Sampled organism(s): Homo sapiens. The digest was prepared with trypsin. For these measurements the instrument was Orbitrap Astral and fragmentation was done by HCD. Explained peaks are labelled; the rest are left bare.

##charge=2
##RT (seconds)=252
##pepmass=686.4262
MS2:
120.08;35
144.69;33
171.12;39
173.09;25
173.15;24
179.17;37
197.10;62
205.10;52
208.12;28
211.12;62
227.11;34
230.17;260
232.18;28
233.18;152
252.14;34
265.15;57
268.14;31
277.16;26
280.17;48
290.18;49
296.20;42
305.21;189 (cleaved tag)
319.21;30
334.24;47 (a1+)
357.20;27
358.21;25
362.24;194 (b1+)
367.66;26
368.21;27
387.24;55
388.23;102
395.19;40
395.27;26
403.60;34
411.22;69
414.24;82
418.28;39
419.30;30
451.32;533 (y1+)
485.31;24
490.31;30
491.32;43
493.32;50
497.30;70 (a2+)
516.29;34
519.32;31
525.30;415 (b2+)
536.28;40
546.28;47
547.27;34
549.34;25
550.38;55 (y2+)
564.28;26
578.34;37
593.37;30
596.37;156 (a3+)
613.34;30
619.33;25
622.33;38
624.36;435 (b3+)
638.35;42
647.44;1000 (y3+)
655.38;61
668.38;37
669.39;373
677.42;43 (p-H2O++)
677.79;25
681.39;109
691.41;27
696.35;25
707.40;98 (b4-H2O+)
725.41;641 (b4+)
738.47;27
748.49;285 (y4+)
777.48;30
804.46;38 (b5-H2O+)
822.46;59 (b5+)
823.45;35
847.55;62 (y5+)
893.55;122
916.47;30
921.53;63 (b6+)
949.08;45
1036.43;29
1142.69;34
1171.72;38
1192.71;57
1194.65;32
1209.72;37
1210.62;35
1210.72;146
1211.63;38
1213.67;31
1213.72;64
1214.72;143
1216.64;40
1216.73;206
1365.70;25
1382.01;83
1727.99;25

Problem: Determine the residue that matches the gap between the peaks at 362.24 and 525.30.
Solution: For a gap of 163.06, the match is tyrosine (Y), with residue mass 163.06.

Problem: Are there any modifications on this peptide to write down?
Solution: Yes, record a TMTpro tag on the N-terminus and a TMTpro tag on K7.

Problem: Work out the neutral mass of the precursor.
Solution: The value is 1370.838 Da, the product of (m/z − 1.00728) and 2.

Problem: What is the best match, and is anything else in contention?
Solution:
1. (tmtpro)-GYVTPVK(tmtpro)	99%

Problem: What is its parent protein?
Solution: Cathepsin K (CTSK, P43235), residues 125 to 131 (not unique: other genes encoding it, 3).

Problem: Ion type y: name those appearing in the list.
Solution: y1, y2, y3, y4 and y5.